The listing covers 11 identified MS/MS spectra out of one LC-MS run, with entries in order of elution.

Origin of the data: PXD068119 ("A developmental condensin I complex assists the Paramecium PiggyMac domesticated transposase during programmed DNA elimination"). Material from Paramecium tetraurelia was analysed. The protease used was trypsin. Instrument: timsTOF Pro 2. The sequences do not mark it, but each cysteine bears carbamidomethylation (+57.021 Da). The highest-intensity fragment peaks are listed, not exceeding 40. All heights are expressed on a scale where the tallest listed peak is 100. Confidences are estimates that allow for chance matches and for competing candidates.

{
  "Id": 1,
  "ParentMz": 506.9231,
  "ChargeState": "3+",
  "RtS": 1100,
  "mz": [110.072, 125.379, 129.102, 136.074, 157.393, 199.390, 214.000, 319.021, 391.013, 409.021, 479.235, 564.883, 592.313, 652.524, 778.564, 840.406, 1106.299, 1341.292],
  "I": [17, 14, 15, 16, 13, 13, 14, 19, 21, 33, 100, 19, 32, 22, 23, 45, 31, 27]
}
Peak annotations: 840.406: y7 | 479.235: b4 | 592.313: b5 | 129.102: y1-H2O | 110.072: imm. H | 136.074: imm. Y
Hits:
  HNINISSAEDYKK (90%)

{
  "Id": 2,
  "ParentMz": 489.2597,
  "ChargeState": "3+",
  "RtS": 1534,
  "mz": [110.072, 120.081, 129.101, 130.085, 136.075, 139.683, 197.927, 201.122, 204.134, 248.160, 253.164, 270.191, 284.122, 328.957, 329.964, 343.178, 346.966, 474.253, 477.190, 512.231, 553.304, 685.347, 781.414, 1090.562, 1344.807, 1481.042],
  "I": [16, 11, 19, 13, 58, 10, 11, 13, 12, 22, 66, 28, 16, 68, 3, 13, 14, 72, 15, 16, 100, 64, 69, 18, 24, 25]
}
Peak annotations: 248.160: y2 | 474.253: y4 | 685.347: y6 | 343.178: y6^2 | 270.191: b2 | 553.304: b5 | 781.414: b7 | 129.101: y1-H2O | 130.085: y1-NH3 | 253.164: b2-NH3 | 284.122: int(PGE) | 512.231: int(PGEID)
Hits:
  LRPGEIDPNPETK (90%)

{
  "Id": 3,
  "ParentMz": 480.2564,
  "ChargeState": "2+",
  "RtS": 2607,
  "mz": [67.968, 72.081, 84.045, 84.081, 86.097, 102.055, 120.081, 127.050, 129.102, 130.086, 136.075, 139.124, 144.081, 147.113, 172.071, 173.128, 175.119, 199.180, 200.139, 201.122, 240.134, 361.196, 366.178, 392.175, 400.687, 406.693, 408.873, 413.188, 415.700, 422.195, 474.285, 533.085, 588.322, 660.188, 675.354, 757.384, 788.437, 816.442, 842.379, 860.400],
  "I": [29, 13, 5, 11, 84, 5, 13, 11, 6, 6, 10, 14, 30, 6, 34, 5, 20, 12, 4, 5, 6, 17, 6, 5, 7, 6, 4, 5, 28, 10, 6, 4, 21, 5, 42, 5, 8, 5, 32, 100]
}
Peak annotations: 175.119: y1 | 361.196: y2 | 474.285: y3 | 588.322: y4 | 675.354: y5 | 788.437: y6 | 172.071: b2 | 86.097: imm. L/I
Hits:
  GNLSNIWR (99%)

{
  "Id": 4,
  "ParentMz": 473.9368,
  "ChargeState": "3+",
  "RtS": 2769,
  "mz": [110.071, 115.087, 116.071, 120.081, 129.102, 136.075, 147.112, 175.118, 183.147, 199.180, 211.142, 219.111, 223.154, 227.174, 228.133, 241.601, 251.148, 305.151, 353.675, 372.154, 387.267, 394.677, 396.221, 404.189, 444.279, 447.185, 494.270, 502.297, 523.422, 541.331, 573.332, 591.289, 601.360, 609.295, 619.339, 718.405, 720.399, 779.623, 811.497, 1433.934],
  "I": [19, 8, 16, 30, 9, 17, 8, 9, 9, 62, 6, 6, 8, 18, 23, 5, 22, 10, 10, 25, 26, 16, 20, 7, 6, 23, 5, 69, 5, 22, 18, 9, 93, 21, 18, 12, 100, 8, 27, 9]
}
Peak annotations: 175.118: y1 | 387.267: y3 | 502.297: y4 | 601.360: y5 | 811.497: y7 | 251.148: b2 | 494.270: b4 | 609.295: b5 | 305.151: b5^2 | 353.675: b6^2 | 591.289: b5-H2O | 223.154: a2 | 110.071: imm. H
Hits:
  HIKDDPLVDLVR (99%)

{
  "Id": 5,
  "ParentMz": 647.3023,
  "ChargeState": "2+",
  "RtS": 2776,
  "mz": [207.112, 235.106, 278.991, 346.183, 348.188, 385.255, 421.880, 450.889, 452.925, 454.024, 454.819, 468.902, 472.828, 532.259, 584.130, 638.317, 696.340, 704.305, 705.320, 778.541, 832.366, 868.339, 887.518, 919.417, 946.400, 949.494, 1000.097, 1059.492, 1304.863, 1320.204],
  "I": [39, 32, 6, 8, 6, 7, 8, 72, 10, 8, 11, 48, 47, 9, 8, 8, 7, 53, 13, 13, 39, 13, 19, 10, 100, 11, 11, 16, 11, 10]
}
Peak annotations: 346.183: y3 | 532.259: y4 | 704.305: y6 | 832.366: y7 | 946.400: y8 | 1059.492: y9 | 235.106: b2 | 348.188: b3 | 207.112: a2
Hits:
  SFINQGDWGNR (99%)

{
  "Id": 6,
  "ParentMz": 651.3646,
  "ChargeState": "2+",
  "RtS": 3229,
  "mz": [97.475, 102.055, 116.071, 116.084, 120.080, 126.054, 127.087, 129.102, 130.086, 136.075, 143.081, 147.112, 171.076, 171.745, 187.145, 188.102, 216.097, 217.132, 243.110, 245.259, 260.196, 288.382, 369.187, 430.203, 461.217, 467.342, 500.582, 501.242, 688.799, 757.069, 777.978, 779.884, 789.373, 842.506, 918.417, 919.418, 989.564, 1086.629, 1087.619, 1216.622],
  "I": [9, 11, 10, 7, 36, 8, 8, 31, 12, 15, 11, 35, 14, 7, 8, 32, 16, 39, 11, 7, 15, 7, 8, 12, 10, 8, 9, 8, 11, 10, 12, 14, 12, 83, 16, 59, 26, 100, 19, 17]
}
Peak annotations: 147.112: y1 | 260.196: y2 | 842.506: y8 | 1086.629: y10 | 216.097: b2 | 129.102: y1-H2O | 130.086: y1-NH3 | 188.102: a2 | 501.242: int(PFGQA) | 120.080: imm. F
Hits:
  NTPFGQANLVIK (90%)

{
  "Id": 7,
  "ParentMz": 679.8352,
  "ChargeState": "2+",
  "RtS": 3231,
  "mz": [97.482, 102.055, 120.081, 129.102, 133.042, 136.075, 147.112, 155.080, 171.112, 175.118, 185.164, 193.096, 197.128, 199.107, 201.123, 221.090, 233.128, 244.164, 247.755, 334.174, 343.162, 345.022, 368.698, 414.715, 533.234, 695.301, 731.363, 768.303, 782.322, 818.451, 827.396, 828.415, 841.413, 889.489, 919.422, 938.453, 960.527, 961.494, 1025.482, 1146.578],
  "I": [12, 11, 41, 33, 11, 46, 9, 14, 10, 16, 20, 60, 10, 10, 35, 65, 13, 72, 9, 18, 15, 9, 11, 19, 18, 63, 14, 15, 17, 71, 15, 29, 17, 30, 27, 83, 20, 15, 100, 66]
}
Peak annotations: 147.112: y1 | 244.164: y2 | 841.413: y7 | 938.453: y8 | 1025.482: y9 | 221.090: b2 | 334.174: b3 | 129.102: y1-H2O | 193.096: a2 | 201.123: int(IS) | 695.301: int(PYFATD) | 120.081: imm. F | 136.075: imm. Y
Hits:
  GYISPYFATDPK (99%)

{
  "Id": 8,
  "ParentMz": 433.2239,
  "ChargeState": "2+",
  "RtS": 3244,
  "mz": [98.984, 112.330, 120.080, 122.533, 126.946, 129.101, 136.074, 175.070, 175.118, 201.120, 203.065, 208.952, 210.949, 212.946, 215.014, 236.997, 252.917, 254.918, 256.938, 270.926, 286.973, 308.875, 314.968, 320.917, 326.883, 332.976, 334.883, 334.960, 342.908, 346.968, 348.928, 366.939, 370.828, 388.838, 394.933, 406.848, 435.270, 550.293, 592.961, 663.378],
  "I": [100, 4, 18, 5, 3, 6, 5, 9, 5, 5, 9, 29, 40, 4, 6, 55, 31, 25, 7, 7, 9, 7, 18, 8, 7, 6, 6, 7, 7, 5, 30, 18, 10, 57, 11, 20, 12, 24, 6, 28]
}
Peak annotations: 175.118: y1 | 435.270: y3 | 550.293: y4 | 663.378: y5 | 203.065: b2 | 175.070: a2 | 120.080: imm. F
Hits:
  SDLDFLR (95%)

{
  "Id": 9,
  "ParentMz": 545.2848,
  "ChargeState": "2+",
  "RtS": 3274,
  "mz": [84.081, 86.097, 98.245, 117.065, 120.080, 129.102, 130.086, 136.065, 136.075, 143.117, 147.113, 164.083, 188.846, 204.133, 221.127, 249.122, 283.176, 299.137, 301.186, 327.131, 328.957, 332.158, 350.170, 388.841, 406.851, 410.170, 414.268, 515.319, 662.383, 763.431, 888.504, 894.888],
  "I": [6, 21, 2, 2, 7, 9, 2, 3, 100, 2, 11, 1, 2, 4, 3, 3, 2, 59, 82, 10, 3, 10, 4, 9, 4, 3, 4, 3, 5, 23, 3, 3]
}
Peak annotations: 147.113: y1 | 204.133: y2 | 301.186: y3 | 414.268: y4 | 515.319: y5 | 662.383: y6 | 763.431: y7 | 327.131: b2 | 129.102: y1-H2O | 130.086: y1-NH3 | 283.176: y3-H2O | 410.170: b3-H2O | 299.137: a2 | 221.127: int(TF-CO) | 249.122: int(TF) | 332.158: int(TFT-H2O) | 350.170: int(TFT) | 84.081: imm. K-NH3 | 86.097: imm. L/I | 120.080: imm. F | 136.075: imm. Y
Hits:
  YYTFTIPGK (99%)

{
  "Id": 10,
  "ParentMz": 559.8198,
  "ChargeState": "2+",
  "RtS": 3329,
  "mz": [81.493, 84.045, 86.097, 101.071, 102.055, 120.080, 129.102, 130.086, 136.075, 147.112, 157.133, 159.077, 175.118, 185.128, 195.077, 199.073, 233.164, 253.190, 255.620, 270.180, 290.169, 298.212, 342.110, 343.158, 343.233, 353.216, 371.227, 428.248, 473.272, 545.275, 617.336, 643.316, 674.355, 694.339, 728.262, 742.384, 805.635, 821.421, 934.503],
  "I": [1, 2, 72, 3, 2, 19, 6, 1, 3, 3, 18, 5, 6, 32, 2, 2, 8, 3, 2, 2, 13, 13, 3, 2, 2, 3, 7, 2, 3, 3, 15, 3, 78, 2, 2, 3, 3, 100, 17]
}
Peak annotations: 175.118: y1 | 617.336: y7 | 674.355: y8 | 821.421: y9 | 934.503: y10 | 185.128: b2 | 298.212: b3 | 157.133: a2 | 86.097: imm. L/I | 120.080: imm. F
Hits:
  ALIFGGSGALGR (90%)

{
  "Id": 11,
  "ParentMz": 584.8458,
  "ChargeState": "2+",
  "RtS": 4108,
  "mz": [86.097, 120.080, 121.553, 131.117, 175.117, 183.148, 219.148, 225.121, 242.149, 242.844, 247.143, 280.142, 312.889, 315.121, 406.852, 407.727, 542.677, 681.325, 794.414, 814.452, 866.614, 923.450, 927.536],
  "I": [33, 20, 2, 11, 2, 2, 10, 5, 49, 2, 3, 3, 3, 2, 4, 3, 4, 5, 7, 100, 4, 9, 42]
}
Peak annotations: 175.117: y1 | 814.452: y7 | 407.727: y7^2 | 927.536: y8 | 242.149: b2 | 225.121: b2-NH3 | 86.097: imm. L/I | 120.080: imm. F
Hits:
  IQLPINFAPR (90%)